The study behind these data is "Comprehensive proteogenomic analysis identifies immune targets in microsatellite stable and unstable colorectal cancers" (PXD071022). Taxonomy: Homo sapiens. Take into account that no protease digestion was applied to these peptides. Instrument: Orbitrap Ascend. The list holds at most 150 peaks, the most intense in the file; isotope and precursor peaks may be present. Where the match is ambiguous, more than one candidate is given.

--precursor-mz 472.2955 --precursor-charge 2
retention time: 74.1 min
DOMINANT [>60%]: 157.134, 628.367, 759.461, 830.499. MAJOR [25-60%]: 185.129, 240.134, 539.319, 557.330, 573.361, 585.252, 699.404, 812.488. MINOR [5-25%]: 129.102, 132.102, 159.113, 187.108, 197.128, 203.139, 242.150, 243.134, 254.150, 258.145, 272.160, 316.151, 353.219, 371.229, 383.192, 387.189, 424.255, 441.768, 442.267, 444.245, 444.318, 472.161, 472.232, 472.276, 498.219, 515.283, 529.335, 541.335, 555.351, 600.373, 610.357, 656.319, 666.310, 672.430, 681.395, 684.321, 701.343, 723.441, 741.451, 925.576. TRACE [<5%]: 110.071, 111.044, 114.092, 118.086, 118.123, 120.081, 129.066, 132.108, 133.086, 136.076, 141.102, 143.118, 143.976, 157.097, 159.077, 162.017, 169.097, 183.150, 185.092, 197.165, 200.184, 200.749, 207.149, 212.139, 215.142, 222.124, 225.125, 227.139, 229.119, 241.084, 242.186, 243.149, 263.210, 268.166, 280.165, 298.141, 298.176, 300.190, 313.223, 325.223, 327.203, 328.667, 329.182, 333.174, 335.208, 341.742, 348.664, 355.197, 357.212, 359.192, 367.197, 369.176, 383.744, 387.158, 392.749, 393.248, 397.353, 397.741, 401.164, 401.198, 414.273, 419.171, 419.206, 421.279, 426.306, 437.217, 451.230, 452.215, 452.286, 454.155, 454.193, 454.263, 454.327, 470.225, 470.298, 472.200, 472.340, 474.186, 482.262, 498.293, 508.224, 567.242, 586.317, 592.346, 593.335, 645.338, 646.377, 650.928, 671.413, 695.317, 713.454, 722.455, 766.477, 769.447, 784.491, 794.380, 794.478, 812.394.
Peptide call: IASVEKLAL, near certain
Mods: none
Theoretical neutral mass: 942.5750 Da
Precursor error: +1.6 ppm
Bond coverage: 8 of 8
Neutral mass: 942.576 Da
Fragment ions: 114.09 [y_1-H2O] | 132.10 [y_1] | 157.13 [a_2] | 159.08 [int(AS)] | 159.11 [int(SV-CO)] | 169.10 [int(SV-H2O)] | 185.13 [b_2] | 187.11 [int(SV)] | 203.14 [y_2] | 229.12 [int(VE)] | 240.13 [int(EK-H2O)] | 242.19 [int(KL)] | 254.15 [b_3-H2O] | 258.15 [int(EK)] | 272.16 [b_3] | 298.14 [int(SVE-H2O)] | 313.22 [int(KLA)] | 316.15 [int(SVE)] | 353.22 [b_4-H2O] | 357.21 [int(VEK)] | 371.23 [b_4] | 387.19 [int(ASVE)] | 397.74 [b_8-H2O++] | 426.31 [y_4-H2O] | 442.27 [int(EKLA)] | 444.25 [int(SVEK)] | 444.32 [y_4] | 470.30 [int(VEKL)] | 482.26 [b_5-H2O] | 555.35 [y_5-H2O] | 573.36 [y_5] | 600.37 [a_6] | 610.36 [b_6-H2O] | 628.37 [b_6] | 672.43 [y_6] | 713.45 [a_7] | 723.44 [b_7-H2O] | 741.45 [b_7] | 759.46 [y_7] | 784.49 [a_8] | 794.48 [b_8-H2O] | 812.49 [b_8] | 830.50 [y_8]